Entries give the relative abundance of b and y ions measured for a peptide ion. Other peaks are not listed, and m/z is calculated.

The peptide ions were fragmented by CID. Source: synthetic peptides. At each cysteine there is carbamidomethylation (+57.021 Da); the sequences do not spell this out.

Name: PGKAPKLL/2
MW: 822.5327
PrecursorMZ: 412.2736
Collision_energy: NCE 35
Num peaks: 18
132.102 2 y1
155.081 5 b2
226.137 9 b5²⁺
245.186 15 y2
283.176 11 b3
290.184 27 b6²⁺
335.237 9 y6²⁺
346.726 100 b7²⁺
354.214 19 b4
363.747 9 y7²⁺
373.281 3 y3
451.266 1 b5
470.334 21 y4
541.371 19 y5
579.361 22 b6
669.466 7 y6
692.445 5 b7
726.487 14 y7

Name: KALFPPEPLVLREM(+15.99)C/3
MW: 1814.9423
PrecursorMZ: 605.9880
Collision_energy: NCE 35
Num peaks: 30
179.048 6 y1
313.223 1 b3
326.084 7 y2
327.702 1 b6²⁺
362.659 5 y5²⁺
392.224 5 b7²⁺
412.194 18 y6²⁺
440.750 8 b8²⁺
455.126 10 y3
460.292 65 b4
497.292 34 b9²⁺
517.262 100 y8²⁺
546.826 58 b10²⁺
557.345 4 b5
581.783 1 y9²⁺
611.228 7 y4
630.310 2 y10²⁺
678.836 35 y11²⁺
681.419 26 b12²⁺
724.312 64 y5
745.940 47 b13²⁺
752.370 1 y12²⁺
783.440 48 b7
819.458 96 b14²⁺
823.380 33 y6
844.431 5 y14²⁺
936.464 4 y7
993.577 10 b9
1033.517 7 y8
1092.645 3 b10

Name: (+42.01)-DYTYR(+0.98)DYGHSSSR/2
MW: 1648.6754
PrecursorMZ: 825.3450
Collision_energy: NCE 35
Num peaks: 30
262.151 1 y2
321.108 4 b2
349.183 7 y3
422.156 15 b3
436.215 18 y4
454.696 1 y8²⁺
533.239 2 y9²⁺
539.212 1 b8²⁺
573.274 13 y5
585.219 15 b4
614.771 6 y10²⁺
630.295 32 y6
651.257 1 b10²⁺
665.295 13 y11²⁺
694.773 1 b11²⁺
738.289 28 b12²⁺
742.304 2 b5
746.826 47 y12²⁺
793.359 61 y7
857.331 5 b6
908.386 100 y8
1020.395 3 b7
1065.471 17 y9
1077.416 2 b8
1214.475 9 b9
1228.534 9 y10
1301.507 7 b10
1329.582 1 y11
1388.539 2 b11
1475.571 1 b12

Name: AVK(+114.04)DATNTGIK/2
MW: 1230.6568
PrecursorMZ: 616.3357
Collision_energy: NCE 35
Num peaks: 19
260.197 1 y2
317.218 3 y3
413.251 29 b3
418.266 5 y4
486.741 1 b9²⁺
528.278 6 b4
531.283 100 y9²⁺
532.309 31 y5
580.817 10 y10²⁺
599.315 16 b5
633.357 11 y6
700.362 2 b6
704.394 20 y7
814.405 1 b7
819.421 52 y8
915.453 3 b8
972.474 1 b9
1061.559 7 y9
1085.559 4 b10

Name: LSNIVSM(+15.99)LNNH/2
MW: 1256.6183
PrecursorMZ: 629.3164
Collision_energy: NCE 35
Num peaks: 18
270.120 4 y2
315.166 18 b3
384.163 13 y3
415.695 2 y7²⁺
428.250 24 b4
497.247 20 y4
527.319 29 b5
529.258 22 y9²⁺
572.774 9 y10²⁺
614.351 9 b6
644.282 16 y5
731.314 100 y6
761.386 9 b7
830.383 98 y7
874.470 13 b8
943.467 11 y8
988.513 4 b9
1057.510 4 y9